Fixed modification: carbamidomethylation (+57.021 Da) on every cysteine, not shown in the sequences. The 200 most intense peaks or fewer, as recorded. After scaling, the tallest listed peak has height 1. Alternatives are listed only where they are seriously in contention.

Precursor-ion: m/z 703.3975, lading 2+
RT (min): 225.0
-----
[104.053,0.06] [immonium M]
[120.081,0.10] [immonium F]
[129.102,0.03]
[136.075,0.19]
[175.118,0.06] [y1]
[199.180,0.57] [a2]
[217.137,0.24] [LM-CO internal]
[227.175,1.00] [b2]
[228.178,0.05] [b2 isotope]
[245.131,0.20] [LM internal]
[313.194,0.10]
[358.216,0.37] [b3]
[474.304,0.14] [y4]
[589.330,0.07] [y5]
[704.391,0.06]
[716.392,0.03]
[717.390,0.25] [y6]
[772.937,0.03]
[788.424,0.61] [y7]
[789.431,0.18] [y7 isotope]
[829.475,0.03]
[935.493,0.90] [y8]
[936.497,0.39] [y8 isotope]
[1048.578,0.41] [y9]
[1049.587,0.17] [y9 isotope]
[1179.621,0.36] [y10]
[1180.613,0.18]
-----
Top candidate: LLMLFAQDVLSR
Reliability: confident
Alternatives: n/a
Mods: none | Formula: C64H108N16O17S | Calculated monoisotopic mass: 1404.7799 Da | Precursor mass error: +0.4 ppm | Bond coverage: 8 of 11 | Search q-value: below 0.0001 | Protein's organism: Pseudomonas putida

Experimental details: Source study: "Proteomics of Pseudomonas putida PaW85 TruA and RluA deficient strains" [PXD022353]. The material is from Pseudomonas putida KT2440. The sample was digested using trypsin. The experiment used LTQ Orbitrap XL as its mass spectrometer.